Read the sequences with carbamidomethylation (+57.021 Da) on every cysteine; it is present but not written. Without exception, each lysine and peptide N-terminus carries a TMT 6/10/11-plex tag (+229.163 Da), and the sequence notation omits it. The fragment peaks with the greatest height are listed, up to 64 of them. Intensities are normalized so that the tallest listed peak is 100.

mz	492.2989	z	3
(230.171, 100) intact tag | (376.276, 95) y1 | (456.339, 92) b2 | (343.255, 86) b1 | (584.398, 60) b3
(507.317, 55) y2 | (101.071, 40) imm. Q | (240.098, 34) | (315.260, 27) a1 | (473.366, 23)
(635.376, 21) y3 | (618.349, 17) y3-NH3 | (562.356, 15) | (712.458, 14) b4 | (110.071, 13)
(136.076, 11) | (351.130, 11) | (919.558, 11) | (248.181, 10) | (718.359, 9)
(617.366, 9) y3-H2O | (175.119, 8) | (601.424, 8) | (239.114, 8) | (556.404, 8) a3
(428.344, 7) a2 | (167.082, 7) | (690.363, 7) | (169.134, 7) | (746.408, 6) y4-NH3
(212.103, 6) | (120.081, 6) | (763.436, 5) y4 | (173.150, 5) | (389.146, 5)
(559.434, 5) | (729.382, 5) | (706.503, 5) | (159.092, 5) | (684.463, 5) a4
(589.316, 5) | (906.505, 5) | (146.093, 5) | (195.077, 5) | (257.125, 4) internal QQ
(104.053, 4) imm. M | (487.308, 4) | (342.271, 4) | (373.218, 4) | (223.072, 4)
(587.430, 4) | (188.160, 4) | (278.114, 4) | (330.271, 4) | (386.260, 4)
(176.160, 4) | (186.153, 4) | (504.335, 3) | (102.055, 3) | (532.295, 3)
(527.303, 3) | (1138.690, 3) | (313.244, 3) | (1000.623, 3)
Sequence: ILQQQQMK (confidence 0.99)
Modified residues: only the fixed ones
Calculated monoisotopic mass: 1473.8743 Da
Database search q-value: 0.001
Source protein: CREB-binding protein (CREBBP, Q92793)
Taxon: Homo sapiens
Neutral mass: 1473.875 Da
Order taken from the database: none

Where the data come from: The sample derives from Homo sapiens. Sample details: strain: iPSC line with NKX2-1 GFP and SFTPC tdTomato reporters; material: iPSC-derived alveolar epithelial type 2 cells; genotype: doxycycline-inducible KRAS G12D in AAVS1; extract: whole proteome; tmt mix: doxycycline vs vehicle. Cleavage enzyme: trypsin. Acquired on Q Exactive HF-X. Processing: isotope clusters collapsed and converted to charge 1; other peaks left as measured.